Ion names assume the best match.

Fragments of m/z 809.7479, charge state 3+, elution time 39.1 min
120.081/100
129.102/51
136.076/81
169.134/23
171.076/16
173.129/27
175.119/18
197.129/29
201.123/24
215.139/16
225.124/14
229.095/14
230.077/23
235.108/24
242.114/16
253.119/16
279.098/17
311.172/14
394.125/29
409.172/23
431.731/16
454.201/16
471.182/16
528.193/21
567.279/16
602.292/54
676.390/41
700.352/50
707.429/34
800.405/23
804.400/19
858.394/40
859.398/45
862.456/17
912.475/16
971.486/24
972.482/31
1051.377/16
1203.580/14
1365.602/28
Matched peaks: 175.119 [y1], 676.390 [y5], 862.456 [y7], 431.731 [y7^2], 1203.580 [y10], 602.292 [y10^2], 700.352 [y12^2], 800.405 [y14^2], 912.475 [y16-17^2], 171.076 [b2-18], 242.114 [b3-18], 471.182 [b5-17], 528.193 [internal PEDAD], 120.081 [immonium F]
Proposed sequence: STANNVQISIPVPEDADTPRFR, good, 90%
Molecular formula: C104H167N31O36
Monoisotopic mass: 2426.2190 Da
Precursor mass error: +1.2 ppm
Bonds covered: 6 of 21
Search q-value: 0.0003
Observed mass: 2426.222 Da
Residues the ladder does not order: S1-I8, S9-I10, P11-V12, P13-D15, A16-D17, T18-F21

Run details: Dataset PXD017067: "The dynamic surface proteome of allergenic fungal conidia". Proteins were proteolysed with trypsin. Acquired on Q Exactive.